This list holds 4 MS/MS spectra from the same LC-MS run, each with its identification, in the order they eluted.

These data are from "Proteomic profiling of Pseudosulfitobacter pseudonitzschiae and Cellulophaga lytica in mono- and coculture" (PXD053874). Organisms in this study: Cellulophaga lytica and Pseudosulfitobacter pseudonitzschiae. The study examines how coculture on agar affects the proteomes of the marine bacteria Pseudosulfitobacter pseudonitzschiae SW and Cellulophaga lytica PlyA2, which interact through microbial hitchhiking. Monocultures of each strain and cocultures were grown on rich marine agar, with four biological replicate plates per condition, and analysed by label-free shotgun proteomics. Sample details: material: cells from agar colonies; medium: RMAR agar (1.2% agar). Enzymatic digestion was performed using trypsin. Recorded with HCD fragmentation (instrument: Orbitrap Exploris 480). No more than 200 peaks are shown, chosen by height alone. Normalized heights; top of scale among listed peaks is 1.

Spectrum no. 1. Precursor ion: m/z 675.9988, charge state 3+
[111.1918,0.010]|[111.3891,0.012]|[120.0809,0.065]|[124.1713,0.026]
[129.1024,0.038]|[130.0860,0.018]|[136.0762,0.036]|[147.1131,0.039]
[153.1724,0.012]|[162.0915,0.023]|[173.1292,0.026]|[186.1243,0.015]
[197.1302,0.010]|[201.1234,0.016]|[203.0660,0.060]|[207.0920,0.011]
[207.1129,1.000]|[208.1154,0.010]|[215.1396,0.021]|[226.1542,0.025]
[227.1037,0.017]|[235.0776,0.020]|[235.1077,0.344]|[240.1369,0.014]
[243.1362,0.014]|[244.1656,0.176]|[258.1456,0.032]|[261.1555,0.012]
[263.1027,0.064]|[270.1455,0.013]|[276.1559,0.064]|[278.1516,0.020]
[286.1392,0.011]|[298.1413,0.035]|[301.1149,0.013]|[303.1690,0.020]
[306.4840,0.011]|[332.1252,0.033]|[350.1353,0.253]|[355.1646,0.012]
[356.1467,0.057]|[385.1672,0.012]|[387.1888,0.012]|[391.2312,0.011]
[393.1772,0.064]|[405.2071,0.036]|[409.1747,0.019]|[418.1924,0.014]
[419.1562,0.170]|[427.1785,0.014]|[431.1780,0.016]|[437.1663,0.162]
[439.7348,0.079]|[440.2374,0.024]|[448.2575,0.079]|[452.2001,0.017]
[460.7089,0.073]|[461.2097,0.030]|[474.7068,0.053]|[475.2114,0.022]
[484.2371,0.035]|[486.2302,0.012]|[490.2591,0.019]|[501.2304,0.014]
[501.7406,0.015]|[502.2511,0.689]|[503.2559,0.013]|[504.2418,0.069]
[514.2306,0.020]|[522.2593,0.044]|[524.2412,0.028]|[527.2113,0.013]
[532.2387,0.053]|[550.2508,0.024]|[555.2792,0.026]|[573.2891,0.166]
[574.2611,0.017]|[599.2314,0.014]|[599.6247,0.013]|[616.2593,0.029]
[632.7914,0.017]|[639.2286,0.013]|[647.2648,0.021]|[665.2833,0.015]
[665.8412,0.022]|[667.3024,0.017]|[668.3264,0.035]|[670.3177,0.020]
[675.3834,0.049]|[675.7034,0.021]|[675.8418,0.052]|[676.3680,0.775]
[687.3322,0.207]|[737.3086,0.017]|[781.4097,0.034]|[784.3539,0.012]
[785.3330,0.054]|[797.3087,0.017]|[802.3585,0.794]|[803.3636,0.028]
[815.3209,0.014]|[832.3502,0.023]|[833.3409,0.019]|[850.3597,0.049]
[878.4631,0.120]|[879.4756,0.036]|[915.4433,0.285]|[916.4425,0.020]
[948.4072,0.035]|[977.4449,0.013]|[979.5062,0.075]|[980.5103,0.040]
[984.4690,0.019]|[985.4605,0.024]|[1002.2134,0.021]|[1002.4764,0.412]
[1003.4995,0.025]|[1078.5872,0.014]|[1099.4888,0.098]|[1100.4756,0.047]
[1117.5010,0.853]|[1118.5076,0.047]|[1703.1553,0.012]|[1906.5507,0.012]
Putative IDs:
- NPHHGGQGYVTPIDSVGYK	strong, 90%
Explained peaks: 878.4631 is y_8 | 439.7348 is y_8++ | 448.2575 is y_4-H2O | 979.5062 is y_9 | 393.1772 is b_8++ | 474.7068 is b_9++ | 980.5103 is y_9 13C | 147.1131 is y_1 | 129.1024 is y_1-H2O | 136.0762 is imm(Y) | 668.3264 is y_6 | 948.4072 is b_9 | 781.4097 is y_7 | 524.2412 is b_10++ | 440.2374 is y_8++ 13C | 475.2114 is b_9++ 13C | 670.3177 is precursor-NH3+++ | 490.2591 is y_9++ | 130.0860 is y_1-NH3 | 1078.5872 is y_10

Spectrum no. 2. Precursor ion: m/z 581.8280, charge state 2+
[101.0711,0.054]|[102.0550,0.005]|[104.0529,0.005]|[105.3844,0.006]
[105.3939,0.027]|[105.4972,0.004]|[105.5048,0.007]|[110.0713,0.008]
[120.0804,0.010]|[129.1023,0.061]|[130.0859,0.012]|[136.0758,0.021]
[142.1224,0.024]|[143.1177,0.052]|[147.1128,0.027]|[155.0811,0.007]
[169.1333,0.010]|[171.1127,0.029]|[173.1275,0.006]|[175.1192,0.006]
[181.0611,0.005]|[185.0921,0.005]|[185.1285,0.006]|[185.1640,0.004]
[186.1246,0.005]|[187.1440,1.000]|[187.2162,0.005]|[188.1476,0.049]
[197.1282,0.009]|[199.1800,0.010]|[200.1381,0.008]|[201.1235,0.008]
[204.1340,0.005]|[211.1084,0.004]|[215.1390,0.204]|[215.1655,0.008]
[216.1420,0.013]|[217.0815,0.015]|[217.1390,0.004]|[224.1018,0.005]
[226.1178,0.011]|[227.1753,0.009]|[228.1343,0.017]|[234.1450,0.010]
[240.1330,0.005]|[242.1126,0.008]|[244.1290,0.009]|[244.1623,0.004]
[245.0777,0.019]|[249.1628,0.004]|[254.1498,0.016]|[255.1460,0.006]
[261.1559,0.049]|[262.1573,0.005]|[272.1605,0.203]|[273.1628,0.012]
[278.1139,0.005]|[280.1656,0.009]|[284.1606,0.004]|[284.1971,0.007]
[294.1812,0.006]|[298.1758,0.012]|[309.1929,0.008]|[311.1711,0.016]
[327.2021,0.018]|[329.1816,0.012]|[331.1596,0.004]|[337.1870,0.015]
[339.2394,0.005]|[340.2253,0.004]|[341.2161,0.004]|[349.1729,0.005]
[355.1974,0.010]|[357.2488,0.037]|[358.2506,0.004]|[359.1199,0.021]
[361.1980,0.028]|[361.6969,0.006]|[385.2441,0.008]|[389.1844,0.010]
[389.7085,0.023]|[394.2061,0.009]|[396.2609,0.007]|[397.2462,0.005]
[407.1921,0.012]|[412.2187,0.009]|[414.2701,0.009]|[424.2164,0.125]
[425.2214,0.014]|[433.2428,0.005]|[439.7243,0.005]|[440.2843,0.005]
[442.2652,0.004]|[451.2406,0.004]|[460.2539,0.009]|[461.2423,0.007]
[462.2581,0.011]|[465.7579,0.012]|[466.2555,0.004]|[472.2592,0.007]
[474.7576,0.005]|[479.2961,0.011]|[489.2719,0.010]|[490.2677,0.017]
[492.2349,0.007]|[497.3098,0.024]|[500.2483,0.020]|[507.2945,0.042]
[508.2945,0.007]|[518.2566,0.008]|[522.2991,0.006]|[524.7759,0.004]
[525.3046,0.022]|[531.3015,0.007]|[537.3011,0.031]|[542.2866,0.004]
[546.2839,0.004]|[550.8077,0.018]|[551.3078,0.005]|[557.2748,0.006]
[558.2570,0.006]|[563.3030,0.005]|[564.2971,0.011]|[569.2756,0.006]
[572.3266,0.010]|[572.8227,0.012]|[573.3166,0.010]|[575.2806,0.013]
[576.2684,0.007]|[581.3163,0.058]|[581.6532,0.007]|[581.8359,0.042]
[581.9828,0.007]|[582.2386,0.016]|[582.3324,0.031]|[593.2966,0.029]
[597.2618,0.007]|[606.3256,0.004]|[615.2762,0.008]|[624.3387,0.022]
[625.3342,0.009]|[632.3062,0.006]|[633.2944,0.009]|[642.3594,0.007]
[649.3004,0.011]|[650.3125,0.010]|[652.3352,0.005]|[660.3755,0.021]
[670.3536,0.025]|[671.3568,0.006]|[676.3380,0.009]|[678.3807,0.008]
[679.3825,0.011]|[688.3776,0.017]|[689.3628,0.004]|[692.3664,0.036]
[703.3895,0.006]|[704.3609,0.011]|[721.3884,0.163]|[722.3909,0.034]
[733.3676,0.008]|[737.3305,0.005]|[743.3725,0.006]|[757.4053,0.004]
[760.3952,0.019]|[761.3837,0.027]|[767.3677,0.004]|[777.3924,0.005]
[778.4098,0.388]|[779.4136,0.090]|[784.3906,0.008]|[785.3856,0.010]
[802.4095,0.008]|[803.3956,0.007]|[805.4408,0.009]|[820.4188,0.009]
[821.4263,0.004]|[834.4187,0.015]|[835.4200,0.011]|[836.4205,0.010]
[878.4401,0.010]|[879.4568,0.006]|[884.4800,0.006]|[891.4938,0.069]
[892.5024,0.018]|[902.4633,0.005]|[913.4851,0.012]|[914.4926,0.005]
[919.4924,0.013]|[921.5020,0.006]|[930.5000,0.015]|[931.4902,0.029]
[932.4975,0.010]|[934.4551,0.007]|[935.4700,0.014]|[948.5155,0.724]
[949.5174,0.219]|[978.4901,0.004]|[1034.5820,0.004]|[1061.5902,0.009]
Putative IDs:
- TIGLGPSIYNK	very strong, 99%
Explained peaks: 187.1440 is a_2 | 948.5155 is y_9 | 778.4098 is y_7 | 949.5174 is y_9 13C | 215.1390 is b_2 | 272.1605 is b_3 | 721.3884 is y_6 | 424.2164 is y_3 | 779.4136 is y_7 13C | 891.4938 is y_8 | 129.1023 is y_1-H2O | 143.1177 is IG-CO internal | 261.1559 is y_2 | 188.1476 is a_2 13C | 357.2488 is a_4 | 722.3909 is y_6 13C | 537.3011 is y_4 | 931.4902 is y_9-NH3 | 171.1127 is IG internal | 361.1980 is y_6++ | 761.3837 is y_7-NH3 | 147.1128 is y_1 | 389.7085 is y_7++ | 624.3387 is y_5 | 136.0758 is imm(Y) | 760.3952 is y_7-H2O | 892.5024 is y_8 13C | 228.1343 is GLG internal | 254.1498 is b_3-H2O | 930.5000 is y_9-H2O | 425.2214 is y_3 13C | 575.2806 is PSIYN internal | 216.1420 is b_2 13C | 407.1921 is y_3-NH3 | 572.8227 is precursor-H2O++ | 273.1628 is b_3 13C | 298.1758 is PSI internal | 130.0859 is y_1-NH3 | 465.7579 is y_9-H2O++ | 704.3609 is y_6-NH3 | 573.3166 is precursor-NH3++ | 355.1974 is LGPS internal | 932.4975 is y_9-NH3 13C | 280.1656 is PSI-H2O internal | 414.2701 is a_5 | 197.1282 is b_2-H2O | 1061.5902 is y_10 | 244.1290 is y_2-NH3 | 201.1235 is SI internal | 385.2441 is b_4 | 242.1126 is GPS internal | 531.3015 is y_10++ | 155.0811 is GP internal | 461.2423 is PSIY internal | 284.1971 is IGL internal | 522.2991 is y_10-H2O++ | 361.6969 is y_6++ 13C | 173.1275 is SI-CO internal | 884.4800 is b_9-H2O | 474.7576 is y_9++ | 278.1139 is YN internal | 185.0921 is PS internal | 224.1018 is GPS-H2O internal | 262.1573 is y_2 13C | 244.1623 is a_3 | 341.2161 is IGLG internal | 606.3256 is y_5-H2O | 466.2555 is y_9-H2O++ 13C | 442.2652 is b_5 | 358.2506 is a_4 13C

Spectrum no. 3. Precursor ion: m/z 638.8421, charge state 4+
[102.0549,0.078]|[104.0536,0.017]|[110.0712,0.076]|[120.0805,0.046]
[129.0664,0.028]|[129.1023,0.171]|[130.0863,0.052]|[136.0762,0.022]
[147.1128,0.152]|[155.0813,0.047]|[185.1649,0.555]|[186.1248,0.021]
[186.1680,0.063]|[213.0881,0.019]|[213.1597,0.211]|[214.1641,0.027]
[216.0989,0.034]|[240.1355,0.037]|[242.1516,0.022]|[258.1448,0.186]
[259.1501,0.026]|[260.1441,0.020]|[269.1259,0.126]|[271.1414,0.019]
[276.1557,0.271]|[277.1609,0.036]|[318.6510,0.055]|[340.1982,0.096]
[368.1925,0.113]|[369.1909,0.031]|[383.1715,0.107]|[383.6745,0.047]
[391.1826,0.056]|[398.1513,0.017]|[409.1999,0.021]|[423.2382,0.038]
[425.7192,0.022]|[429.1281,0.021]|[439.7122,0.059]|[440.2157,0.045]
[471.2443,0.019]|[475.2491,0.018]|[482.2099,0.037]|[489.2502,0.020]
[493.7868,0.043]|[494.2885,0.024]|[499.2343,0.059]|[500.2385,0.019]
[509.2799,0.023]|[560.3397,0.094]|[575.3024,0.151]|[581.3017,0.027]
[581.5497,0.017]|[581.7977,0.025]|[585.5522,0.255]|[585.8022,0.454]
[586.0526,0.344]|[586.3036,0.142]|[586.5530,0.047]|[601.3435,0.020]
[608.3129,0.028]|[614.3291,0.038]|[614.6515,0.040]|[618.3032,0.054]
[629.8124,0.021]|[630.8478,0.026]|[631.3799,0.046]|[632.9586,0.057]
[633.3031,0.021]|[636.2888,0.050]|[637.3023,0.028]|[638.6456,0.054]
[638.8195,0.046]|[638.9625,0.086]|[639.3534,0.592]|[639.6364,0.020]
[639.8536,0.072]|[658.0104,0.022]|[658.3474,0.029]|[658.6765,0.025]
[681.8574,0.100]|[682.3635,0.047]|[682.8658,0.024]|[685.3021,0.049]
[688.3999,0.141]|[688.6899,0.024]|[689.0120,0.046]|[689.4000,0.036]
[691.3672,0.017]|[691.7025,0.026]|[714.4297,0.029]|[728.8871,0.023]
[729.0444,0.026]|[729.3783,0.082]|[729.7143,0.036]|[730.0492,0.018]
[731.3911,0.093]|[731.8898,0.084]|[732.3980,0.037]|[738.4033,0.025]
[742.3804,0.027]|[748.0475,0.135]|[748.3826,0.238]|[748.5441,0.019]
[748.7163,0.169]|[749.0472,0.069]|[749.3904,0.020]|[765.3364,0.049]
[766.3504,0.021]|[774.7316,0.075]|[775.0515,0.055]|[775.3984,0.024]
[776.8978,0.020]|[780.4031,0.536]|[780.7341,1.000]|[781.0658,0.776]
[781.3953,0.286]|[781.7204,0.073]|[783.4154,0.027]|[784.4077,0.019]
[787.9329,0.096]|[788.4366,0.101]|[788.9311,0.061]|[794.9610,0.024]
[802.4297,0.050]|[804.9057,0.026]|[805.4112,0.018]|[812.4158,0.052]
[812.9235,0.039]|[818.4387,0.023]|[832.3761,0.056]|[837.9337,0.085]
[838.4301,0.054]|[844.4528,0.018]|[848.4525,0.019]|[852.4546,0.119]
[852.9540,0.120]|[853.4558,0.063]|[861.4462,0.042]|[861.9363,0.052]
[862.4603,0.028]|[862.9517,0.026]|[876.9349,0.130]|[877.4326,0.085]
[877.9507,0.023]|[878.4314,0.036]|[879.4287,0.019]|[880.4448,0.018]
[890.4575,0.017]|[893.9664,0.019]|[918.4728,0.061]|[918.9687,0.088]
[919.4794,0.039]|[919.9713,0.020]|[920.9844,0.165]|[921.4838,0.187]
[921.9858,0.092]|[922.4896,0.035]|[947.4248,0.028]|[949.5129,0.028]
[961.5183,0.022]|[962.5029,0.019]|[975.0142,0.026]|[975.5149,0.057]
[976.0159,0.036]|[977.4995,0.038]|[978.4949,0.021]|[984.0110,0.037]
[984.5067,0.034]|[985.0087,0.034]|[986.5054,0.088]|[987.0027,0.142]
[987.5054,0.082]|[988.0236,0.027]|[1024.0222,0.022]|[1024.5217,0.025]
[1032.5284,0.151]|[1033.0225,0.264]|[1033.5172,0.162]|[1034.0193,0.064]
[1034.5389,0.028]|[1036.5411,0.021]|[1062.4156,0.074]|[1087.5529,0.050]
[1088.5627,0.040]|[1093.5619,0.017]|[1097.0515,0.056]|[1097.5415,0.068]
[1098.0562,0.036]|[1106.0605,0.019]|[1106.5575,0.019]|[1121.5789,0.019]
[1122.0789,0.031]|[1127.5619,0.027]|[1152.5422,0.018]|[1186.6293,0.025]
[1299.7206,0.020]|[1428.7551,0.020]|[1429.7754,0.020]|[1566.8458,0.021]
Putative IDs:
- VLPGNVMHELVFNDRVIGGIDEK isolated at M+1	very strong, 99%
Explained peaks: 780.7341 is y_21+++ 13C | 781.0658 is y_21+++ 13C2 | 185.1649 is a_2 | 780.4031 is y_21+++ | 585.8022 is y_21++++ 13C | 586.0526 is y_21++++ 13C2 | 781.3953 is y_21+++ 13C3 | 276.1557 is y_2 | 585.5522 is y_21++++ | 748.3826 is y_20+++ 13C | 213.1597 is b_2 | 921.4838 is y_16++ 13C | 258.1448 is y_2-H2O | 129.1023 is y_1-H2O | 748.7163 is y_20+++ 13C2 | 920.9844 is y_16++ | 147.1128 is y_1 | 586.3036 is y_21++++ 13C3 | 987.0027 is y_17++ 13C | 748.0475 is y_20+++ | 269.1259 is PGN internal | 852.9540 is y_15++ 13C | 852.4546 is y_15++ | 368.1925 is PGNV internal | 788.4366 is y_14++ 13C | 681.8574 is y_12++ | 787.9329 is y_14++ | 731.3911 is y_7 | 921.9858 is y_16++ 13C2 | 986.5054 is y_17++ | 987.5054 is y_17++ 13C2 | 729.3783 is y_19+++ 13C | 102.0549 is imm(E) | 110.0712 is imm(H) | 749.0472 is y_20+++ 13C3 | 186.1680 is a_2 13C | 853.4558 is y_15++ 13C2 | 788.9311 is y_14++ 13C2 | 499.2343 is PGNVM internal | 391.1826 is y_3 | 618.3032 is y_6 | 130.0863 is y_1-NH3 | 802.4297 is b_22+++ | 682.3635 is y_12++ 13C | 120.0805 is imm(F) | 493.7868 is y_9++ | 861.4462 is b_15++ | 977.4995 is b_9 | 614.3291 is y_16+++ | 732.3980 is y_7 13C | 277.1609 is y_2 13C | 729.7143 is y_19+++ 13C2 | 922.4896 is y_16++ 13C3 | 1122.0789 is y_20++ 13C | 658.3474 is y_17+++ 13C | 608.3129 is y_11++ | 214.1641 is b_2 13C | 259.1501 is y_2-H2O 13C | 729.0444 is y_19+++ | 658.6765 is y_17+++ 13C2 | 682.8658 is y_12++ 13C2 | 494.2885 is y_9++ 13C | 658.0104 is y_17+++ | 978.4949 is b_9 13C | 489.2502 is b_9++ | 500.2385 is PGNVM internal 13C | 271.1414 is GNV internal | 1121.5789 is y_20++ | 848.4525 is b_8 | 730.0492 is y_19+++ 13C3 | 104.0536 is imm(M) | 398.1513 is MHE internal

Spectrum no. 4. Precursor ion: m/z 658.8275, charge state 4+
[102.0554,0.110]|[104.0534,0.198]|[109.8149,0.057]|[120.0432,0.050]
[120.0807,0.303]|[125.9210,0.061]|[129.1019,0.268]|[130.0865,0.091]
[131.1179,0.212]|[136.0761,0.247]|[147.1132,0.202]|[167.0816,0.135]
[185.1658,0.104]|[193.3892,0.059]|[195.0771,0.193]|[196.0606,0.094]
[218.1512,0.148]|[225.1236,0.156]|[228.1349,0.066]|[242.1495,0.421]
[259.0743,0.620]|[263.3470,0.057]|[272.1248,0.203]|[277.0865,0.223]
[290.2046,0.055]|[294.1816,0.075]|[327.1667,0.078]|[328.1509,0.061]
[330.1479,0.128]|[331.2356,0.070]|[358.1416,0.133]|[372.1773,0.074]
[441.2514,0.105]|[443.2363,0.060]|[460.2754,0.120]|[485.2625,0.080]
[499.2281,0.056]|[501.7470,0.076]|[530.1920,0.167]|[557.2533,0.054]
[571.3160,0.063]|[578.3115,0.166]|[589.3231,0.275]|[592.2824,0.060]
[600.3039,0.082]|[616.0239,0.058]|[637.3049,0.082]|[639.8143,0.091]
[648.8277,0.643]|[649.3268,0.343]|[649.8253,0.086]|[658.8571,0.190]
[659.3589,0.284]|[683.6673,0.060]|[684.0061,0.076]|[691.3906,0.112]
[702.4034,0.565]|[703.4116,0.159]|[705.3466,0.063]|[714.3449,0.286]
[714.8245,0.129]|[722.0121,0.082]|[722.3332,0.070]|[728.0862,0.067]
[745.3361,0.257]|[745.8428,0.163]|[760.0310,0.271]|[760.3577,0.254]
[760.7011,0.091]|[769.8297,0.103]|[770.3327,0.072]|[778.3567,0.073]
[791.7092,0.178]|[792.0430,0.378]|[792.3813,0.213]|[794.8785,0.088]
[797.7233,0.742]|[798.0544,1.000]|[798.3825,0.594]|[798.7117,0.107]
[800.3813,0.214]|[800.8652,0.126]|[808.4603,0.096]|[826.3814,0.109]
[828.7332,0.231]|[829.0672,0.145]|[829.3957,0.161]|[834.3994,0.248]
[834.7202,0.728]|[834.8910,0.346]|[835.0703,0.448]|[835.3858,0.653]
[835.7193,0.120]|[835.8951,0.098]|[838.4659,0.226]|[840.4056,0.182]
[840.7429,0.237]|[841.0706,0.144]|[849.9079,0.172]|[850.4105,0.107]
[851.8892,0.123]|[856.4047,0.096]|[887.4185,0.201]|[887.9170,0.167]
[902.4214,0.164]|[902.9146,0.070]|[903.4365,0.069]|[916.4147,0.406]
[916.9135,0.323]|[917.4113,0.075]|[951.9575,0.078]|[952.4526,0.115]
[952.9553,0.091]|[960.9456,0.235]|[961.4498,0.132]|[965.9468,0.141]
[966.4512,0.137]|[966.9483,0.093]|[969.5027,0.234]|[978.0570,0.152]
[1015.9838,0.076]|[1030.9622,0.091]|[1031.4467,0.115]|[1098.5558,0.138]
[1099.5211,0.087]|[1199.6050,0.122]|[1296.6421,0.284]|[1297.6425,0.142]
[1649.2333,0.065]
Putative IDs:
- IQLNDKFANVSEVGDYVLEEIAK with a calcium ion in place of two protons (+37.947 Da) (unlocalised)	strong, 90%
Explained peaks: 798.0544 is y_21+++ 13C | 797.7233 is y_21+++ | 835.3858 is b_15++ 13C | 798.3825 is y_21+++ 13C2 | 702.4034 is y_6 | 242.1495 is b_2 | 916.4147 is b_16++ | 834.8910 is b_15++ | 916.9135 is b_16++ 13C | 120.0807 is imm(F) | 589.3231 is y_5 | 760.0310 is y_20+++ | 129.1019 is y_1-H2O | 745.3361 is y_13++ | 136.0761 is imm(Y) | 840.7429 is y_22+++ 13C | 960.9456 is y_17++ | 147.1132 is y_1 | 887.4185 is y_16++ | 840.4056 is y_22+++ | 887.9170 is y_16++ 13C | 745.8428 is y_13++ 13C | 703.4116 is y_6 13C | 225.1236 is b_2-NH3 | 218.1512 is y_2 | 841.0706 is y_22+++ 13C2 | 965.9468 is b_17++ | 966.4512 is b_17++ 13C | 961.4498 is y_17++ 13C | 851.8892 is y_15++ | 460.2754 is y_4 | 952.4526 is y_17-NH3++ | 102.0554 is imm(E) | 826.3814 is b_15-NH3++ | 798.7117 is y_21+++ 13C3 | 835.8951 is b_15++ 13C2 | 966.9483 is b_17++ 13C2 | 130.0865 is y_1-NH3 | 952.9553 is y_17-NH3++ 13C | 794.8785 is y_14++ | 722.0121 is y_19+++ | 637.3049 is y_11++ | 485.2625 is LEEI internal | 951.9575 is y_17-H2O++ | 1015.9838 is y_18-H2O++ | 684.0061 is y_18+++ 13C | 917.4113 is b_16++ 13C2 | 372.1773 is LEE internal | 331.2356 is y_3 | 571.3160 is y_5-H2O | 683.6673 is y_18+++